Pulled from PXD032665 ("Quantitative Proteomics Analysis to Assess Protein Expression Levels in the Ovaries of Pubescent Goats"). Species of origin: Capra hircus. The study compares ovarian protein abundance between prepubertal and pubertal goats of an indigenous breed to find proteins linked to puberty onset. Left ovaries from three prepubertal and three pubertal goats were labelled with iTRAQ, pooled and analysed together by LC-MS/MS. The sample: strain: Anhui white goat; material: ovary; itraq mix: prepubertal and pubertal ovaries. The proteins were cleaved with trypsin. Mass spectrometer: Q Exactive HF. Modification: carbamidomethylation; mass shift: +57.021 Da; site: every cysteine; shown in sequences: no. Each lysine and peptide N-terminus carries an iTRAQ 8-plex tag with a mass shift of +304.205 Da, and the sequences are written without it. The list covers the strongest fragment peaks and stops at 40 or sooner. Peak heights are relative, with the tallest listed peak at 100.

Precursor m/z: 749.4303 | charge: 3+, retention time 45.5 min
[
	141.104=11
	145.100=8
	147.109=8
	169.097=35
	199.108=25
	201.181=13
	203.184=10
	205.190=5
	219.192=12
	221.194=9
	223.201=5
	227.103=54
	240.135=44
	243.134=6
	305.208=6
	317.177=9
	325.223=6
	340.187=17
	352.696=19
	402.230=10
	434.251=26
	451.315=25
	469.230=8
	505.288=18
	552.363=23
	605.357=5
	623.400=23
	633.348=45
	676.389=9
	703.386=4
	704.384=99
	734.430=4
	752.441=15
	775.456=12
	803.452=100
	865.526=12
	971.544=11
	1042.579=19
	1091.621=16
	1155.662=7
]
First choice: EAQAVPAALPELEATK
Certainty: 0.99
Modifications: only the fixed ones
Molecular formula: C86[13C]14H168N24[15N]2O31
Theoretical neutral mass: 2245.2779 Da
Mass error: -3.9 ppm
Share of listed intensity explained: 84%
Neutral mass: 2245.269 Da
Order not shown by the fragments: P6-A7, P10-E11
Marked peaks:
169.097  PA internal
199.108  PE-CO internal
227.103  PE internal
240.135  PAA internal
243.134  EL internal
305.208  tag ion
340.187  LPE internal
434.251  b1
451.315  y1
469.230  PELE internal
505.288  b2
552.363  y2
605.357  a3
623.400  y3
633.348  b3
676.389  a4
704.384  b4
734.430  y4-H2O
752.441  y4
775.456  a5
803.452  b5
865.526  y5
971.544  b7
1042.579  b8
1091.621  y7
1155.662  b9